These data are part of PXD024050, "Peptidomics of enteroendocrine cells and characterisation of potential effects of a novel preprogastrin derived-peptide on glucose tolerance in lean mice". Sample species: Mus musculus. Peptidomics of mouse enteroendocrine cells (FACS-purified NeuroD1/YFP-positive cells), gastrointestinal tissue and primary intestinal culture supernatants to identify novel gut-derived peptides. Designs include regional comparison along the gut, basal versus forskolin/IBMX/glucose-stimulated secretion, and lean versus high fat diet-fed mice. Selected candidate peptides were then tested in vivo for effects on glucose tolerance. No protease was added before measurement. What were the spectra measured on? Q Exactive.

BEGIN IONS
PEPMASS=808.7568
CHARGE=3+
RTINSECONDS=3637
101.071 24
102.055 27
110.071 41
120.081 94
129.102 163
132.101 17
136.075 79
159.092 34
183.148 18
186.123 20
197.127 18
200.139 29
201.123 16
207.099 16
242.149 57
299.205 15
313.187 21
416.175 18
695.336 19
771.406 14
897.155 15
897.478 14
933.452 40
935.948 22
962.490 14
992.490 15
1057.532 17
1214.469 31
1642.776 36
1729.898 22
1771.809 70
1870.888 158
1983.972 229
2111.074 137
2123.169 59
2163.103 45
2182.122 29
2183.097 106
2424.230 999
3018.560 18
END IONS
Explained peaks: 101.07 a_2, 102.06 imm(E), 132.10 y_1, 136.08 imm(Y), 242.15 b_3, 313.19 b_4, 695.34 y_5, 935.95 y_15²⁺, 992.49 y_16²⁺, 1642.78 y_13, 1771.81 y_14, 1870.89 y_15, 1983.97 y_16, 2183.10 y_18, 2424.23 precursor
Sequence: GALAKLVEAIRTNYNDRYDEI, high
Precursor error: +1.7 ppm
Protein: Large ribosomal subunit protein eL8 (Rpl7a, P12970)
Position in protein: 213-233
Protein's organism: Mus musculus
Precursor neutral mass: 2423.249 Da
Residues whose order the peaks leave open: G1-L3, A9-D16, R17-E20